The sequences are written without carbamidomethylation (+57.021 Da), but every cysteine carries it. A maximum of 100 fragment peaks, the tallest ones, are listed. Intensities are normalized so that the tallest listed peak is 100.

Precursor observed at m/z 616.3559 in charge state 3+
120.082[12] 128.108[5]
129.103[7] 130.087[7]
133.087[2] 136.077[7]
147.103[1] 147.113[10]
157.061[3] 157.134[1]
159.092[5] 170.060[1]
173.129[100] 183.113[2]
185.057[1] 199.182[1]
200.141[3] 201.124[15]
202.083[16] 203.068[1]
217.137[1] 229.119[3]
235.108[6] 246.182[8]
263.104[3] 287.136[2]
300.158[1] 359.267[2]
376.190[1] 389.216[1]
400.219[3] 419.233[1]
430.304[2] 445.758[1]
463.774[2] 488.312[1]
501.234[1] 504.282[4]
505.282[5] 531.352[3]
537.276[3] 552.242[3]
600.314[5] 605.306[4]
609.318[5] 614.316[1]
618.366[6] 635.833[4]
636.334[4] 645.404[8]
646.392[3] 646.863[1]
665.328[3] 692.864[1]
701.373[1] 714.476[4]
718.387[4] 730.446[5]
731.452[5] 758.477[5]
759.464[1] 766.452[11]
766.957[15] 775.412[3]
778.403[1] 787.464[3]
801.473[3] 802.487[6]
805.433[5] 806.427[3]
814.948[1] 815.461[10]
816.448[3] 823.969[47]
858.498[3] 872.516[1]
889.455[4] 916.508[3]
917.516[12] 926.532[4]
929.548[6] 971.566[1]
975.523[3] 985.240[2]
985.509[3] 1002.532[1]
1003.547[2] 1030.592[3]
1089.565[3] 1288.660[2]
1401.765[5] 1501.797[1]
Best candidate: SIN(deam)SRVFIGNLNTALVK
Match confidence: low, 50%
Lower-ranked matches: SIN(deam)SRVFIGNLNTAIVK [low, 50%]
These differ only by I and L, which have the same mass.
Precursor neutral mass: 1846.046 Da
Fragment ions for the first candidate: imm F 120.082, y1-H2O 129.103, y1-NH3 130.087, y1 147.113, a2 173.129, b2-H2O 183.113, int(N(deam)S-H2O) 185.057, b2 201.124, int(N(deam)S) 203.068, int(IN(deam)) 229.119, y2 246.182, int(NTA) 287.136, y3 359.267, int(LNTA) 400.219, y4 430.304, y5 531.352, y6 645.404, y7 758.477, y14^2 766.452, y14^2 isotope 766.957, b7 805.433, y15-NH3^2 815.461, y15^2 823.969, y8 872.516, y9 929.548, b9 975.523, b10 1089.565

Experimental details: Material from Homo sapiens was analysed. Sample conditions: method: Q Exactive, LC-MS/MS. The digestion used trypsin. Spectra were acquired by HCD fragmentation.